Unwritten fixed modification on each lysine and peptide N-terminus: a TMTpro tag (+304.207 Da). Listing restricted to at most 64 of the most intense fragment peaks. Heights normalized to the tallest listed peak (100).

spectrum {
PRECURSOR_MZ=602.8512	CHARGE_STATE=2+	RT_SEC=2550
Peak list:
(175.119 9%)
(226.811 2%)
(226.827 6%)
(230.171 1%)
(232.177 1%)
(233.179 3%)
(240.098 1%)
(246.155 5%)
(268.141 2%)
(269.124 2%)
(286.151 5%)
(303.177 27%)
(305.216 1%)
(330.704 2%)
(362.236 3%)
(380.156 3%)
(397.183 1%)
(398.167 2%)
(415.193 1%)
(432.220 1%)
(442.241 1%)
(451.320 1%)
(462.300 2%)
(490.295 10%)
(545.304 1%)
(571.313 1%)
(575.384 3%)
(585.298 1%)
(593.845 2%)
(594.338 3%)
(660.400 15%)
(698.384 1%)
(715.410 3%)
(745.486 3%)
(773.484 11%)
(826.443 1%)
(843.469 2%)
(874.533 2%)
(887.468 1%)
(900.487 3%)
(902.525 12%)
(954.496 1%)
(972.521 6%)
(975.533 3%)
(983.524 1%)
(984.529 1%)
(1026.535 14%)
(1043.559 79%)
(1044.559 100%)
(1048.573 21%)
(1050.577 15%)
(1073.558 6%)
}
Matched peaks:
y1 175.119
y2 303.177
y3 432.220
y4 545.304
y6 715.410
y7 843.469
b1 362.236
b2 490.295
b4 660.400
b5 773.484
b6 902.525
y2-NH3 286.151
y3-NH3 415.193
y5-NH3 585.298
y6-NH3 698.384
y7-NH3 826.443
a2 462.300
a3 575.384
a5 745.486
a6 874.533
p-H2O^2+ 593.845
p-NH3^2+ 594.338
whole tag 305.216
First choice: GQIGLEQR (0.99)
PTMs: only the fixed ones
Molecular formula: C45[13C]7H90N14[15N]2O16
Bond coverage: 6 of 7
Measured neutral mass: 1203.688 Da
Stretches of unproven order: I3-G4

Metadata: The digest was prepared with trypsin. Source instrument: Orbitrap Fusion Lumos.